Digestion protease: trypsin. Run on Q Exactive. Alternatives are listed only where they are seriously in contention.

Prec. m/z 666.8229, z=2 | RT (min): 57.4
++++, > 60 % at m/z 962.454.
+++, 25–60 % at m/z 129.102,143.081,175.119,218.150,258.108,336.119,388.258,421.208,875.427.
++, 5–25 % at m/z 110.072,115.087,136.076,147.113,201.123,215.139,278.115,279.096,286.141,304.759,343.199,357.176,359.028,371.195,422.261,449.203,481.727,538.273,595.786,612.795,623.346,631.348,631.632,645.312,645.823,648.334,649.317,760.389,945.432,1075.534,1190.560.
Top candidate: (carb)-VDISDEAQKER (confidence 55%) or (carb)-VDLSDEAQKER (confidence 30%) or another sequence or form (confidence 15%)
I/L variants: identical fragment masses.
Fragment assignments for the first candidate: y1 175.119, y5 631.348, y6 760.389, y7 875.427, y8 962.454, y8^2 481.727, y9 1075.534, y9^2 538.273, y10 1190.560, y10^2 595.786, b1 143.081, b2 258.108, b3 371.195, y8-NH3 945.432, a1 115.087, a3 343.199, internal IS 201.123